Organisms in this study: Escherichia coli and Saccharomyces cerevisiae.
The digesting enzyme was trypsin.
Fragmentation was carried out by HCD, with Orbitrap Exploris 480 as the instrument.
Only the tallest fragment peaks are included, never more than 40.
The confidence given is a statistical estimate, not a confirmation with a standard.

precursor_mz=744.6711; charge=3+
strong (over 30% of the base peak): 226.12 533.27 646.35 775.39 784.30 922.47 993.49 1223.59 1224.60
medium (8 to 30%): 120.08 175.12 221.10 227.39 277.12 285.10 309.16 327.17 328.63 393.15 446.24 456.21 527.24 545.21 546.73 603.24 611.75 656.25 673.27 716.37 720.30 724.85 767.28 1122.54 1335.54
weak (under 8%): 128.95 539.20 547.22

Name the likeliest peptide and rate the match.
M(ox)HENQQPQTEAFELSAAER, firm

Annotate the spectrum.
F immonium 120.08, y1 175.12, b2-CH4SO 221.10, QP internal 226.12, FE internal 277.12, b2 285.10, PQT-H2O internal 309.16, PQT internal 327.17, b5++ 328.63, y4 446.24, PQTE internal 456.21, PQTEA internal 527.24, y5 533.27, b9-H2O++ 546.73, b9-NH3++ 547.22, b10-NH3++ 611.75, y6 646.35, b5 656.25, b12-H2O++ 720.30, y13++ 724.85, b6-NH3 767.28, y7 775.39, b6 784.30, y8 922.47, y9 993.49, y10 1122.54, y11 1223.59, y11 13C 1224.60